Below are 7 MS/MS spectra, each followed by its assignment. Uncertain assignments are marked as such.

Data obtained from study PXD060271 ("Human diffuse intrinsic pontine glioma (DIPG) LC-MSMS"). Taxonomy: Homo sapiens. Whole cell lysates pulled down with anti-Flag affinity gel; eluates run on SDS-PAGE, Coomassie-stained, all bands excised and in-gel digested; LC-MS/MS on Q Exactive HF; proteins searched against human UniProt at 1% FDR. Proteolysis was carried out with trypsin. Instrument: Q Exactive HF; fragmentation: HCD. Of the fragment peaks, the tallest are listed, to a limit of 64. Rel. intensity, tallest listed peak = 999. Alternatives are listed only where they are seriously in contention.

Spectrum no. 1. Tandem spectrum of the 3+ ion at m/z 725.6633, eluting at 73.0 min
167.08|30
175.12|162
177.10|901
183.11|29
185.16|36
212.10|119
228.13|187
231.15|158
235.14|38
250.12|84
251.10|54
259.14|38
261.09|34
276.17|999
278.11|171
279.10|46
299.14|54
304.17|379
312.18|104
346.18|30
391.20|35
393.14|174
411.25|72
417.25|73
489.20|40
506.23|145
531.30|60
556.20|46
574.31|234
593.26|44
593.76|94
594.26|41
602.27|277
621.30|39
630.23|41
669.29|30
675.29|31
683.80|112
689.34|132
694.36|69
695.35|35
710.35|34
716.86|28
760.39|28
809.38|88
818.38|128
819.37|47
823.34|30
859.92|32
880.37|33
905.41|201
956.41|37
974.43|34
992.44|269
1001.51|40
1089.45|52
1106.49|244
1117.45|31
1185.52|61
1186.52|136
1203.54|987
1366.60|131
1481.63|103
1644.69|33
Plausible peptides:
- [Carbamidomethyl]-FVINYDYPNSSEDYVHR 75%
Ions assigned:
167.08|30 "?"
175.12|162 "y1+"
177.10|901 "a1+"
183.11|29 "?"
185.16|36 "?"
212.10|119 "int PN"
228.13|187 "int IN"
231.15|158 "?"
235.14|38 "?"
250.12|84 "int NY-CO"
251.10|54 "int YD-CO"
259.14|38 "?"
261.09|34 "?"
276.17|999 "a2+"
278.11|171 "int NY"
279.10|46 "int YD"
299.14|54 "int PNS"
304.17|379 "b2+"
312.18|104 "y2+"
346.18|30 "?"
391.20|35 "int INY"
393.14|174 "int NYD"
411.25|72 "y3+"
417.25|73 "b3+"
489.20|40 "?"
506.23|145 "int INYD"
531.30|60 "b4+"
556.20|46 "?"
574.31|234 "y4+"
593.26|44 "y10-H2O++"
593.76|94 "y10-NH3++"
594.26|41 "?"
602.27|277 "y10++"
621.30|39 "?"
630.23|41 "?"
669.29|30 "?"
675.29|31 "y11-NH3++"
683.80|112 "y11++"
689.34|132 "y5+"
694.36|69 "b5+"
695.35|35 "?"
710.35|34 "?"
716.86|28 "?"
760.39|28 "?"
809.38|88 "b6+"
818.38|128 "y6+"
819.37|47 "?"
823.34|30 "?"
859.92|32 "?"
880.37|33 "?"
905.41|201 "y7+"
956.41|37 "?"
974.43|34 "y8-H2O+"
992.44|269 "y8+"
1001.51|40 "?"
1089.45|52 "y9-NH3+"
1106.49|244 "y9+"
1117.45|31 "?"
1185.52|61 "y10-H2O+"
1186.52|136 "y10-NH3+"
1203.54|987 "y10+"
1366.60|131 "y11+"
1481.63|103 "y12+"
1644.69|33 "y13+"

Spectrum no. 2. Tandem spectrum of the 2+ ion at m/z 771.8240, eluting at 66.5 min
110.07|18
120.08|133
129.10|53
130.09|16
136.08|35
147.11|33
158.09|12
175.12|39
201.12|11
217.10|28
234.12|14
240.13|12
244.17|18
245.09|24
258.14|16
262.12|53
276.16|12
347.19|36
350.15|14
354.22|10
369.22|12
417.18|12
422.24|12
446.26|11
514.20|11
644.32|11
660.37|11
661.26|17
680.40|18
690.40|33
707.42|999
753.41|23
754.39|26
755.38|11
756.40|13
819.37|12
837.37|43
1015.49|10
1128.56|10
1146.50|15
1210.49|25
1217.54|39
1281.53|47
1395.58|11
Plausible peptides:
- FNAD[Dehydrated]EFEDM[Oxidation]VAEK 60%
- FNADE[Dehydrated]FEDM[Oxidation]VAEK 25%
Ions assigned (best match):
110.07|18 "?"
120.08|133 "imm F"
129.10|53 "y1-H2O+"
130.09|16 "y1-NH3+"
136.08|35 "?"
147.11|33 "y1+"
158.09|12 "?"
175.12|39 "?"
201.12|11 "?"
217.10|28 "?"
234.12|14 "a2+"
240.13|12 "?"
244.17|18 "?"
245.09|24 "b2-NH3+"
258.14|16 "y2-H2O+"
262.12|53 "b2+"
276.16|12 "y2+"
347.19|36 "y3+"
350.15|14 "?"
354.22|10 "?"
369.22|12 "?"
417.18|12 "?"
422.24|12 "?"
446.26|11 "y4+"
514.20|11 "?"
644.32|11 "y6-CH4SO+"
660.37|11 "?"
661.26|17 "?"
680.40|18 "?"
690.40|33 "?"
707.42|999 "?"
753.41|23 "?"
754.39|26 "?"
755.38|11 "?"
756.40|13 "?"
819.37|12 "?"
837.37|43 "y7+"
1015.49|10 "?"
1128.56|10 "?"
1146.50|15 "y10-CH4SO+"
1210.49|25 "y10+"
1217.54|39 "y11-CH4SO+"
1281.53|47 "y11+"
1395.58|11 "y12+"

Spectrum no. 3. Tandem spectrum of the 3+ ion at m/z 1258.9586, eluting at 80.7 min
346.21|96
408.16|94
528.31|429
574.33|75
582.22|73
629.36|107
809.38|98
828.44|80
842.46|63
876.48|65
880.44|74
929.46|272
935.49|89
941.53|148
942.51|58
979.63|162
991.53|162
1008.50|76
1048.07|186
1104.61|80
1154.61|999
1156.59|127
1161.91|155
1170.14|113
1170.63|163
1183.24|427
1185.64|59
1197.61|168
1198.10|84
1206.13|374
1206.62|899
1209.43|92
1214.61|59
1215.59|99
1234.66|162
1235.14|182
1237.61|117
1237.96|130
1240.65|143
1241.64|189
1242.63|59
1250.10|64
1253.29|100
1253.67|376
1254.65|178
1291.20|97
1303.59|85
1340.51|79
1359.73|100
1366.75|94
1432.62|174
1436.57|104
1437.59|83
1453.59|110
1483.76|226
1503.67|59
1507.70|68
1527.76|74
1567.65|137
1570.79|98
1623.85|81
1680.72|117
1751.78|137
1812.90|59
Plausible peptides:
- INPYM[Oxidation]SSPC[Trioxidation]HIEMILTEKEQIVPKPEEEVAQK 85%
Ions assigned:
346.21|96 "y3+"
408.16|94 "int PYM[Oxidation]"
528.31|429 "?"
574.33|75 "y5+"
582.22|73 "int PYM[Oxidation]SS"
629.36|107 "?"
809.38|98 "?"
828.44|80 "?"
842.46|63 "?"
876.48|65 "y15++"
880.44|74 "?"
929.46|272 "y8+"
935.49|89 "?"
941.53|148 "?"
942.51|58 "?"
979.63|162 "?"
991.53|162 "y17++"
1008.50|76 "?"
1048.07|186 "y18++"
1104.61|80 "y19++"
1154.61|999 "y10+"
1156.59|127 "?"
1161.91|155 "?"
1170.14|113 "y20++"
1170.63|163 "?"
1183.24|427 "y30+++"
1185.64|59 "?"
1197.61|168 "?"
1198.10|84 "?"
1206.13|374 "?"
1206.62|899 "?"
1209.43|92 "?"
1214.61|59 "?"
1215.59|99 "?"
1234.66|162 "y21++"
1235.14|182 "?"
1237.61|117 "?"
1237.96|130 "?"
1240.65|143 "?"
1241.64|189 "?"
1242.63|59 "?"
1250.10|64 "?"
1253.29|100 "parent-NH3+++"
1253.67|376 "y11+"
1254.65|178 "?"
1291.20|97 "y22++"
1303.59|85 "?"
1340.51|79 "?"
1359.73|100 "y23++"
1366.75|94 "y12+"
1432.62|174 "?"
1436.57|104 "b12+"
1437.59|83 "?"
1453.59|110 "?"
1483.76|226 "y25++"
1503.67|59 "?"
1507.70|68 "?"
1527.76|74 "b26-H2O++"
1567.65|137 "b13+"
1570.79|98 "y27++"
1623.85|81 "y14+"
1680.72|117 "b14+"
1751.78|137 "?"
1812.90|59 "?"

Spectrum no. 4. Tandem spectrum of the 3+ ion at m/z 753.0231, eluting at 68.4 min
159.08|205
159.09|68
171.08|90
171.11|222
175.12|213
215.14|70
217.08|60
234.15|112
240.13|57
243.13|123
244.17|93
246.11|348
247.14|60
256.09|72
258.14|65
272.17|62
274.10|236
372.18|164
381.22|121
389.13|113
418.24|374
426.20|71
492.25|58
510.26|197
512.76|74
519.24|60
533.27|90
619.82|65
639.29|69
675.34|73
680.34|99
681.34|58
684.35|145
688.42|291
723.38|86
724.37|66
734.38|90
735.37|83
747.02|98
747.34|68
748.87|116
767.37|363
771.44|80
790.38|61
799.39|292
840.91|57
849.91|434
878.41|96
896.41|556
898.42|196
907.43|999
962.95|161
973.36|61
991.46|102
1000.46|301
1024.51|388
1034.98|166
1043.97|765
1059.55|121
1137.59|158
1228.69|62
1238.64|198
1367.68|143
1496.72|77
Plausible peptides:
- GLSE[Carbamidomethyl]DTTEETLKESFDGSVR 75%
Ions assigned:
159.08|205 "?"
159.09|68 "?"
171.08|90 "?"
171.11|222 "b2+"
175.12|213 "y1+"
215.14|70 "int TL"
217.08|60 "int DT"
234.15|112 "?"
240.13|57 "b3-H2O+"
243.13|123 "?"
244.17|93 "?"
246.11|348 "int SE[Carbamidomethyl]-CO"
247.14|60 "?"
256.09|72 "int SE[Carbamidomethyl]-H2O"
258.14|65 "b3+"
272.17|62 "?"
274.10|236 "int SE[Carbamidomethyl]"
372.18|164 "?"
381.22|121 "?"
389.13|113 "int SE[Carbamidomethyl]D"
418.24|374 "y4+"
426.20|71 "b4-H2O+"
492.25|58 "int KESF"
510.26|197 "?"
512.76|74 "y9++"
519.24|60 "?"
533.27|90 "y5+"
619.82|65 "y11++"
639.29|69 "?"
675.34|73 "y12-H2O++"
680.34|99 "y6+"
681.34|58 "?"
684.35|145 "y12++"
688.42|291 "?"
723.38|86 "?"
724.37|66 "?"
734.38|90 "?"
735.37|83 "?"
747.02|98 "parent-H2O+++"
747.34|68 "parent-NH3+++"
748.87|116 "y13++"
767.37|363 "y7+"
771.44|80 "?"
790.38|61 "y14-H2O++"
799.39|292 "y14++"
840.91|57 "y15-H2O++"
849.91|434 "y15++"
878.41|96 "?"
896.41|556 "y8+"
898.42|196 "y16-H2O++"
907.43|999 "y16++"
962.95|161 "?"
973.36|61 "?"
991.46|102 "y17-H2O++"
1000.46|301 "y17++"
1024.51|388 "y9+"
1034.98|166 "y18-H2O++"
1043.97|765 "y18++"
1059.55|121 "?"
1137.59|158 "y10+"
1228.69|62 "?"
1238.64|198 "y11+"
1367.68|143 "y12+"
1496.72|77 "y13+"

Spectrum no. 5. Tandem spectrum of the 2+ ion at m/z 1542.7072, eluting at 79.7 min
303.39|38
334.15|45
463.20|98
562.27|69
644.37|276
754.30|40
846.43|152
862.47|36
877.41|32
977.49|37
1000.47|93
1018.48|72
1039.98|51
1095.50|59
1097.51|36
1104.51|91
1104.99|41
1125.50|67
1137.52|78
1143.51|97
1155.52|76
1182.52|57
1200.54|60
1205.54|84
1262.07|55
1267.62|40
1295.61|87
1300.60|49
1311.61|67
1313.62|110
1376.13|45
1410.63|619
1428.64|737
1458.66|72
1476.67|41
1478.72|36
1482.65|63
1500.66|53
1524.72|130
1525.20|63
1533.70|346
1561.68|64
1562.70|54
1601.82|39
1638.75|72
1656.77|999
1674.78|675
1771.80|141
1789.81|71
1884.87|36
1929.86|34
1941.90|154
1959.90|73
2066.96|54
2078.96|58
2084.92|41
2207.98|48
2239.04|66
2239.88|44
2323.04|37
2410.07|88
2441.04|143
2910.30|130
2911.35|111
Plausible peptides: no reliable match

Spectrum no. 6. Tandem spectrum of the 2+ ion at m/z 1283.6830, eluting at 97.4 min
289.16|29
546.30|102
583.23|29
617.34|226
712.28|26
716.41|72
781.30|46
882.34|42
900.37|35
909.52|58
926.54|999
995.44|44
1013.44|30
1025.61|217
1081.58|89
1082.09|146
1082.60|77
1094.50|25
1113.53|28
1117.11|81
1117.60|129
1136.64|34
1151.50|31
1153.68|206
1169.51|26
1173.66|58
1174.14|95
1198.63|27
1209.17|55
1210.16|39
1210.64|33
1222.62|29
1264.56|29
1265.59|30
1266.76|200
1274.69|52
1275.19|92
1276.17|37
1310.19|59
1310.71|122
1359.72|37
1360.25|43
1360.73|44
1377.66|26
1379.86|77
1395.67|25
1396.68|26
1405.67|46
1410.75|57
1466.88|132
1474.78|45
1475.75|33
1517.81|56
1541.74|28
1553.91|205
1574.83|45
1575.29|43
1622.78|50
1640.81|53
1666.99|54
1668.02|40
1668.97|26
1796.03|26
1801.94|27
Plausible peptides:
- T[Dehydrated]SIEDQDELSSLLQVPLVAGTVNR 25%
- TSIED[Dehydrated]QDELSSLLQVPLVAGTVNR 20%
- TSIEDQD[Dehydrated]ELSSLLQVPLVAGTVNR 20%
- TS[Dehydrated]IEDQDELSSLLQVPLVAGTVNR 15%
Ions assigned (best match):
289.16|29 "y2+"
546.30|102 "y5+"
583.23|29 "?"
617.34|226 "y6+"
712.28|26 "?"
716.41|72 "y7+"
781.30|46 "?"
882.34|42 "b8-H2O+"
900.37|35 "b8+"
909.52|58 "y9-NH3+"
926.54|999 "y9+"
995.44|44 "b9-H2O+"
1013.44|30 "b9+"
1025.61|217 "y10+"
1081.58|89 "?"
1082.09|146 "?"
1082.60|77 "?"
1094.50|25 "?"
1113.53|28 "?"
1117.11|81 "?"
1117.60|129 "?"
1136.64|34 "y11-NH3+"
1151.50|31 "?"
1153.68|206 "y11+"
1169.51|26 "b11-H2O+"
1173.66|58 "?"
1174.14|95 "?"
1198.63|27 "y22++"
1209.17|55 "?"
1210.16|39 "?"
1210.64|33 "?"
1222.62|29 "?"
1264.56|29 "?"
1265.59|30 "?"
1266.76|200 "y12+"
1274.69|52 "?"
1275.19|92 "?"
1276.17|37 "?"
1310.19|59 "?"
1310.71|122 "?"
1359.72|37 "?"
1360.25|43 "?"
1360.73|44 "?"
1377.66|26 "?"
1379.86|77 "y13+"
1395.67|25 "b13-H2O+"
1396.68|26 "b13-NH3+"
1405.67|46 "?"
1410.75|57 "?"
1466.88|132 "y14+"
1474.78|45 "?"
1475.75|33 "?"
1517.81|56 "?"
1541.74|28 "b14+"
1553.91|205 "y15+"
1574.83|45 "?"
1575.29|43 "?"
1622.78|50 "b15-H2O+"
1640.81|53 "b15+"
1666.99|54 "y16+"
1668.02|40 "?"
1668.97|26 "?"
1796.03|26 "y17+"
1801.94|27 "?"

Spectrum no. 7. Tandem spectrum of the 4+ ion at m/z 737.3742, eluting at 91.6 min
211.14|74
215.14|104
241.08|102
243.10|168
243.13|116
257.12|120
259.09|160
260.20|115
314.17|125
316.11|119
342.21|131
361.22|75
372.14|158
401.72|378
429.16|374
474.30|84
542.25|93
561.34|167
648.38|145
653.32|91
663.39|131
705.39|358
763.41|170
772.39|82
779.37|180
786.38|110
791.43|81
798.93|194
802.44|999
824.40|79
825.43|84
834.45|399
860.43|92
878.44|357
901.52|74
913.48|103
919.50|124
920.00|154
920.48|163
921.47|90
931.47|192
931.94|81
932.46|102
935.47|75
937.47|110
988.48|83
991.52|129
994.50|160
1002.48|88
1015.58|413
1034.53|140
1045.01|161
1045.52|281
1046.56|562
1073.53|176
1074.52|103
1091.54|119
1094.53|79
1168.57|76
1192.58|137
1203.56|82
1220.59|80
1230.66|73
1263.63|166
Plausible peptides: unknown